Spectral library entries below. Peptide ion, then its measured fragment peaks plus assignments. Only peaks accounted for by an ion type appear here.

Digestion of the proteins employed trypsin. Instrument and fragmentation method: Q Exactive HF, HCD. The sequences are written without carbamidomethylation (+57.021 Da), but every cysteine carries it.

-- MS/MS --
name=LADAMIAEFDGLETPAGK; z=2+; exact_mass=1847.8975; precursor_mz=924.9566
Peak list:
185.128:0.113 = b2
204.135:0.108 = y2
300.155:0.397 = b3
316.170:0.123 = int AMI
371.192:0.434 = b4
372.226:0.997 = y4
473.269:0.226 = y5
502.236:0.784 = b5
887.449:0.112 = y9
1034.508:0.499 = y10
1163.564:0.501 = y11
1234.603:1.000 = y12
1347.658:0.177 = y13
Reliability: 99%

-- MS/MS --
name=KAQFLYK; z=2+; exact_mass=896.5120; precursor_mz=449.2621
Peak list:
101.072:0.049 = immonium Q
120.081:0.177 = immonium F
129.102:1.000 = y1-H2O
130.086:0.345 = y1-NH3
136.076:0.666 = immonium Y
147.113:0.503 = y1
183.113:0.043 = b2-NH3
200.103:0.098 = int AQ
200.139:0.041 = b2
261.159:0.037 = int FL
277.155:0.031 = y4-NH3++
292.166:0.043 = y2-H2O
310.176:0.362 = y2
311.173:0.115 = b3-NH3
347.172:0.226 = int AQF
389.216:0.054 = int QFL
423.261:0.102 = y3
440.751:0.295 = prec-NH3++
458.238:0.134 = b4-NH3
460.256:0.115 = int AQFL
475.265:0.092 = b4
570.330:0.168 = y4
588.348:0.173 = b5
681.360:0.111 = y5-NH3
698.392:0.174 = y5
751.406:0.056 = b6
769.426:0.515 = y6
Reliability: 99%

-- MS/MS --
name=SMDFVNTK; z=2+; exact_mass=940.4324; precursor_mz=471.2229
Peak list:
104.054:0.070 = immonium M
120.081:0.021 = immonium F
129.102:0.032 = y1-H2O
130.086:0.017 = y1-NH3
147.113:0.031 = y1
191.085:1.000 = a2
216.098:0.035 = int NT
219.080:0.230 = b2
230.149:0.018 = y2-H2O
235.107:0.078 = int DF-CO
247.074:0.077 = int MD
248.160:0.107 = y2
263.103:0.159 = int DF
316.097:0.017 = b3-H2O
334.107:0.142 = b3
344.195:0.034 = y3-H2O
345.177:0.110 = y3-NH3
362.207:0.278 = y3
461.272:0.203 = y4
476.217:0.025 = int DFVN
608.341:0.323 = y5
705.354:0.085 = y6-H2O
723.367:1.000 = y6
854.403:0.032 = y7
Reliability: 99%

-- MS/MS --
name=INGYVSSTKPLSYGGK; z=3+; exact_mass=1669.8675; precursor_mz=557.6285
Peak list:
129.102:0.669 = y1-H2O
130.087:0.131 = y1-NH3
136.076:0.955 = immonium Y
147.112:0.305 = y1
186.124:1.000 = y2-H2O
200.140:0.087 = a2
211.108:0.201 = b2-NH3
228.133:0.341 = b2
261.156:0.258 = y3
285.156:0.217 = b3
320.161:0.088 = int GYV
335.135:0.550 = int NGY
511.250:0.168 = y5
562.800:0.564 = y11++
612.334:0.436 = y12++
703.387:0.323 = y7-H2O
721.389:0.846 = y7
722.382:0.719 = y14++
770.889:0.322 = y15-NH3++
779.399:0.623 = y15++
849.485:0.153 = y8
950.534:0.227 = y9
1037.555:0.166 = y10
1124.595:0.616 = y11
1223.659:0.174 = y12
Reliability: 99%

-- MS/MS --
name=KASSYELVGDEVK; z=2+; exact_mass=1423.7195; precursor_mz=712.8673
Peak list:
101.108:0.052 = a1
129.102:1.000 = y1-H2O
130.086:0.188 = y1-NH3
136.076:0.131 = immonium Y
147.113:0.289 = y1
183.111:0.035 = b2-NH3
200.139:0.171 = b2
246.181:0.325 = y2
287.172:0.048 = b3
338.134:0.043 = int SSY
357.214:0.057 = y3-H2O
375.226:0.057 = y3
519.257:0.033 = b5-H2O
537.263:0.036 = b5
547.270:0.334 = y5
646.337:0.147 = y6
666.310:0.055 = b6
703.858:0.201 = prec-H2O++
704.362:0.230 = prec-NH3++
759.421:0.182 = y7
779.392:0.129 = b7
878.459:0.182 = b8
888.465:0.128 = y8
1050.504:0.159 = b10
1051.524:0.172 = y9
1138.555:0.124 = y10
1179.552:0.305 = b11
1207.566:0.039 = y11-H2O
1225.596:0.419 = y11
1278.630:0.063 = b12
1296.632:0.311 = y12
Reliability: 99%